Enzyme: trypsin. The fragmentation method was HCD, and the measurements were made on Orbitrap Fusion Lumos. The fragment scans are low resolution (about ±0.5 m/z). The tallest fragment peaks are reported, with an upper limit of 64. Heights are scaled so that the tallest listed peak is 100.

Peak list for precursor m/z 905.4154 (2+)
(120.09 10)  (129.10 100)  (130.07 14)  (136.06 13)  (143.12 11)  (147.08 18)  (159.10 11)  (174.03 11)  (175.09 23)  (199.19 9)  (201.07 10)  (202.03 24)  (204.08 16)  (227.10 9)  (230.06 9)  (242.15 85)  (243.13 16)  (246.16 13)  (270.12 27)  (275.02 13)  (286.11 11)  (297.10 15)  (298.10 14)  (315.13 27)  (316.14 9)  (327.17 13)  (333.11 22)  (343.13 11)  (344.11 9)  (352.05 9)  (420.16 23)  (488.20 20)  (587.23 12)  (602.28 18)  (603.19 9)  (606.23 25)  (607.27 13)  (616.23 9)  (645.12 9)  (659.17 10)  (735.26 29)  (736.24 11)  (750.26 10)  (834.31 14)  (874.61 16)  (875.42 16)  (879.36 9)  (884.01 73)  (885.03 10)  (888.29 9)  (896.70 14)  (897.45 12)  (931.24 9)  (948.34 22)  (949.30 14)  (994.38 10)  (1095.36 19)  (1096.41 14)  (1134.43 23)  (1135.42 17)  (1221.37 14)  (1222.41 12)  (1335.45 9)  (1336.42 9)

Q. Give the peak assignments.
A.
147.08,y1 +K
246.16,y2 +V
333.11,y3 +S
420.16,y4 +S
606.23,y5 +W
735.26,y6 +E
834.31,y7 +V
948.34,y8 +N
1134.43,y9 +W
1221.37,y10 +S
1335.45,y11 +N
202.03,b2 +NS
129.10,y1-H2O
297.10,b3-H2O
659.17,b6-NH3
174.03,a2
315.13,b3 or y3-H2O
159.10,imm(W)
607.27,y5+i
736.24,y6+i
949.30,y8+i
1135.42,y9+i
1222.41,y10+i
1336.42,y11+i

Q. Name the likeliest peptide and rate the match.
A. NSLC[+57.0215]NSWNVEWSSVK, 0.99